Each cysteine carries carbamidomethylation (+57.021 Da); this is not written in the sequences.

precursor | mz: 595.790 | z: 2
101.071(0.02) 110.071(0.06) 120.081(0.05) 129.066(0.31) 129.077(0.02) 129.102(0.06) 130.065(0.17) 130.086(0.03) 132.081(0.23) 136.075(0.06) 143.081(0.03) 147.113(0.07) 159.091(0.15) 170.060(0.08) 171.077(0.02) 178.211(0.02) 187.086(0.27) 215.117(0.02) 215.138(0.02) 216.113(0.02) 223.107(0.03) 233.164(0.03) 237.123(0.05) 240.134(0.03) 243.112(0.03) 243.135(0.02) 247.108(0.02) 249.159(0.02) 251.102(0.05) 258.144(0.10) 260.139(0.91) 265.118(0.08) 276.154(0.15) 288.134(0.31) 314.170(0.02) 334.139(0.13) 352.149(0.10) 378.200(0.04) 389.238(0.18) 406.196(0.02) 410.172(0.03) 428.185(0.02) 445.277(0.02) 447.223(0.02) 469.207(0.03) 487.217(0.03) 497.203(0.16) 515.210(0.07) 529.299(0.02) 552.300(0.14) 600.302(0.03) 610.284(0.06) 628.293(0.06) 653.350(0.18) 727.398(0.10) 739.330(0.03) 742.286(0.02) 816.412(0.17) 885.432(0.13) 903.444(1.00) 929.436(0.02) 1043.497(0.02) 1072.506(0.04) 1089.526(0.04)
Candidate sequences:
  TWSYTYLEK | 0.99
Modifications: none
Monoisotopic mass: 1189.5655 Da
Matched peaks: 129.102 [y1-H2O]; 130.086 [y1-NH3]; 136.075 [imm Y]; 147.113 [y1]; 159.091 [imm W]; 215.138 [int. LE-CO]; 223.107 [int. SY-CO]; 237.123 [int. YT-CO]; 243.135 [int. LE]; 247.108 [int. YT-H2O]; 251.102 [int. SY]; 258.144 [y2-H2O]; 260.139 [a2]; 265.118 [int. YT]; 276.154 [y2]; 288.134 [b2]; 334.139 [int. SYT-H2O]; 352.149 [int. SYT]; 378.200 [int. TYL]; 389.238 [y3]; 406.196 [int. YLE]; 515.210 [int. SYTY]; 552.300 [y4]; 653.350 [y5]; 816.412 [y6]; 885.432 [y7-H2O]; 903.444 [y7]; 1072.506 [y8-NH3]; 1089.526 [y8]

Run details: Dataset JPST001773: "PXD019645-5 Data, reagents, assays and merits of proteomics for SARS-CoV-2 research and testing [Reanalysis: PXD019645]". Protein cleavage by trypsin. Mass spectrometer used: Orbitrap Fusion Lumos.